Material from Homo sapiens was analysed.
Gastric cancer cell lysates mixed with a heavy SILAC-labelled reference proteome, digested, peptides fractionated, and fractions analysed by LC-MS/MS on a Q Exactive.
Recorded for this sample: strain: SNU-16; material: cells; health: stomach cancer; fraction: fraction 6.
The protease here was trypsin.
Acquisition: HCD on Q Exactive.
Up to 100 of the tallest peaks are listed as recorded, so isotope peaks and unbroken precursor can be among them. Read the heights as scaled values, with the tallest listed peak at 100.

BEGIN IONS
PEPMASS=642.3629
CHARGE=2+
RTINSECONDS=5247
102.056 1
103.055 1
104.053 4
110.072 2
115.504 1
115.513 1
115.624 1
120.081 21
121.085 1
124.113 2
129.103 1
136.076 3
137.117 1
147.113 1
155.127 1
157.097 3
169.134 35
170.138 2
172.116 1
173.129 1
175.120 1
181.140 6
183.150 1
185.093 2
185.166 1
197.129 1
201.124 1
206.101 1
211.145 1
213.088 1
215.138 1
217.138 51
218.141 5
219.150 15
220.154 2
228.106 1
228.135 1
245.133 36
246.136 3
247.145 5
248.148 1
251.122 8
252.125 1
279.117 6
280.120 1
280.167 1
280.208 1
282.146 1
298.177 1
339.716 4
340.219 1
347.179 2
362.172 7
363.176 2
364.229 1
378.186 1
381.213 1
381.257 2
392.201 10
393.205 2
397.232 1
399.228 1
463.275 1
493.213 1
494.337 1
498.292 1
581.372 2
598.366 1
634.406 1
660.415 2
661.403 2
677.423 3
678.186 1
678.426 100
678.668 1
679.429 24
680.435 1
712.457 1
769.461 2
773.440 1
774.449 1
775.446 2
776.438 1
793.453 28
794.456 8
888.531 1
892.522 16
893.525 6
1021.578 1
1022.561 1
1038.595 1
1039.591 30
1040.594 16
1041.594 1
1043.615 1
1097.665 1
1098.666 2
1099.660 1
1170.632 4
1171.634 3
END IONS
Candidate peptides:
  IMFVDPSLTVR[Label:13C(6)] (near certain)
PTMs: a heavy SILAC label on R11 | Formula: C52[13C]6H96N14O16S | Calculated mass: 1282.7051 Da | Explained intensity: 85% | Cleavages seen: 10 of 10 | Neutral mass: 1282.711 Da | Residues whose order the peaks leave open: none
Peak annotations: y1 at 181.14, y2 at 280.21, y3 at 381.26, y4 at 494.34, y5 at 581.37, y6 at 678.43, y6²⁺ at 339.72, y7 at 793.45, y7²⁺ at 397.23, y8 at 892.52, y9 at 1039.59, y10 at 1170.63, b2 at 245.13, b3 at 392.20, y3-NH3 at 364.23, y6-H2O at 660.42, y6-NH3 at 661.40, y7-H2O at 775.45, y9-H2O at 1021.58, y9-NH3 at 1022.56, a2 at 217.14, int(PS-CO) at 157.10, int(SL-CO) at 173.13, int(PS) at 185.09, int(LT-H2O) at 197.13, int(SL) at 201.12, int(DP) at 213.09, int(LT) at 215.14, int(FV-CO) at 219.15, int(FV) at 247.15, int(MF-CO) at 251.12, int(MF) at 279.12, int(PSL-H2O) at 280.17, int(PSL) at 298.18, int(FVD) at 362.17, int(MFV) at 378.19, int(PSLT) at 399.23, int(MFVD) at 493.21, int(PSLTV) at 498.29, imm M at 104.05, imm F at 120.08, imm F isotope at 121.09, a2 isotope at 218.14, int(FV-CO) isotope at 220.15, b2 isotope at 246.14, int(FV) isotope at 248.15, int(MF-CO) isotope at 252.13, int(MF) isotope at 280.12, y6²⁺ isotope at 340.22, int(FVD) isotope at 363.18, b3 isotope at 393.21, y6 isotope at 679.43, y6 2nd isotope at 680.44, y7 isotope at 794.46, y8 isotope at 893.53, y9 isotope at 1040.59, y9 2nd isotope at 1041.59, y10 isotope at 1171.63